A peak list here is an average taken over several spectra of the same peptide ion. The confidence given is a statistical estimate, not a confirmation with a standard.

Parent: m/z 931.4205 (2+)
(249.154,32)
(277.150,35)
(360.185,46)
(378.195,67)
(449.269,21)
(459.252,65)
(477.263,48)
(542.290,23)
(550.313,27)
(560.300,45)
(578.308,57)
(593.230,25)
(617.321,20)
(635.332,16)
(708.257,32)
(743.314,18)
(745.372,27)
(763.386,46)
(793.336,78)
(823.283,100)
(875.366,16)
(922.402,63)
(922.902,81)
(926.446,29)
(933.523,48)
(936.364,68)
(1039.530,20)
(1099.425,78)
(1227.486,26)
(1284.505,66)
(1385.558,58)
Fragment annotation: 823.283 = y7; 922.902 = prec-NH3^2+; 793.336 = y14^2+; 1099.425 = y9; 936.364 = y8; 378.195 = b3; 1284.505 = y11; 459.252 = b4-H2O; 922.402 = prec-H2O^2+; 1385.558 = y12; 578.308 = b5; 477.263 = b4; 763.386 = b7; 360.185 = b3-H2O; 560.300 = b5-H2O; 277.150 = b2; 708.257 = y6; 249.154 = a2; 926.446 = b8; 550.313 = a5; 745.372 = b7-H2O; 1227.486 = y10; 593.230 = y5; 449.269 = a4; 617.321 = b6-H2O; 1039.530 = b9; 635.332 = b6
Putative peptide: LYTVTGQYIDDDDSEK
Match confidence: firm
Elemental formula: C80H120N18O33
Bond coverage: 10 of 15
Residues whose order the peaks leave open: L1-Y2, D12-K16

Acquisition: Sample origin: Zea mays. These are CID spectra.